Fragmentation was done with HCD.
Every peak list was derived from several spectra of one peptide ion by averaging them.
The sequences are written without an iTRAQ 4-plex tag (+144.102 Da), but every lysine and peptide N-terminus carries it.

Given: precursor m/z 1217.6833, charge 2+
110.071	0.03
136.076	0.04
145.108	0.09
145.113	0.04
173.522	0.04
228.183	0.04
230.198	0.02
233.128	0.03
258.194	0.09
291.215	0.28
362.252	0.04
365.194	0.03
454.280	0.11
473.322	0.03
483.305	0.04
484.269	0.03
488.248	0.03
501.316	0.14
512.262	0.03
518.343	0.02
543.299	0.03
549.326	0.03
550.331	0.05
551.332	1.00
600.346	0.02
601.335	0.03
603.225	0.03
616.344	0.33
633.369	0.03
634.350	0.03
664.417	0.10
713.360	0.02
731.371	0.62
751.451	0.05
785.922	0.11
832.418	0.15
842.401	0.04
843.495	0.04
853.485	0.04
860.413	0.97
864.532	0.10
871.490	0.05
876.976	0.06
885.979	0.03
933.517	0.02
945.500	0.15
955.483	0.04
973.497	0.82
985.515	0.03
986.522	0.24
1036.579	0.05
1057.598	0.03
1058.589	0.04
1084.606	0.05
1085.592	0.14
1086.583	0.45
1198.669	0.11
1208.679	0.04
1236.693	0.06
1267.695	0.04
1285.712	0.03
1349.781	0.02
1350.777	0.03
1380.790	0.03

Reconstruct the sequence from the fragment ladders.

The 2+ precursor ion, m/z 1217.6833, has neutral mass 2433.352 Da.

Reading the y ions from the C-terminus, with water plus a proton (19.018) as the start:
y1 291.215: +272.197 = K(+144.10)
y2 454.280: +163.065 = Y
y3 551.332: +97.052 = P
y4 664.417: +113.085 = L/I
y5 751.451: +87.034 = S
y6 864.532: +113.081 = L/I
y8 1036.579: +172.047 = a gap consistent with D + G
y10 1236.693: +200.114 = a gap consistent with L/I + S, or T + V
y11 1349.781: +113.088 = L/I
Gap from the last y ion to MH+: 1084.58 = a stretch of undetermined residues

Series: b; read from: N-terminus; start: a proton (1.007):
b2 365.194: +364.187 = a gap consistent with G + Y, after taking off the terminal +144.10
b3 512.262: +147.068 = F
b5 871.490: +359.228 = a gap consistent with K(+144.10) + S
b6 986.522: +115.032 = D
b7 1085.592: +99.070 = V
b8 1198.669: +113.077 = L/I
b9 1285.712: +87.043 = S

Across the two ladders, b 1285.712 to the complement of y 1036.579: 113.08 = L/I

Putting the steps together: [gap 364.187]F[gap 359.228]DVLSL[gap 172.047]LSLPYK. This is not a full sequence. L stands for leucine or isoleucine, which have the same mass.

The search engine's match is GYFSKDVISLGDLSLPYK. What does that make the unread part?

The gap of 364.187 is (itraq4)-GY, calculated 364.187.
The gap of 359.228 is SK(itraq4), calculated 359.229.
The gap of 172.047 is GD, calculated 172.048.
Peptide mass: 2433.352 Da (calculated).

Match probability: 99%
Interpreted peaks:
| m/z | ion |
|---|---|
| 291.22 | y1 |
| 454.28 | y2 |
| 551.33 | y3 |
| 664.42 | y4 |
| 751.45 | y5 |
| 864.53 | y6 |
| 1036.58 | y8 |
| 1236.69 | y10 |
| 1349.78 | y11 |
| 365.19 | b2 |
| 512.26 | b3 |
| 871.49 | b5 |
| 986.52 | b6 |
| 1085.59 | b7 |
| 1198.67 | b8 |
| 1285.71 | b9 |
| 785.92 | b12++ |
| 885.98 | b14++ |
| 853.49 | b5-H2O |
| 1267.70 | b9-H2O |
| 634.35 | b9-H2O++ |
| 1380.79 | b10-H2O |
| 876.98 | b14-H2O++ |
| 933.52 | b15-H2O++ |
| 484.27 | a3 |
| 843.50 | a5 |
| 1057.60 | a7 |
| 1208.68 | p-H2O++ |
| 136.08 | imm(Y) |
| 145.11 | intact tag |
| 1058.59 | a7 13C |
| 1350.78 | y11 13C |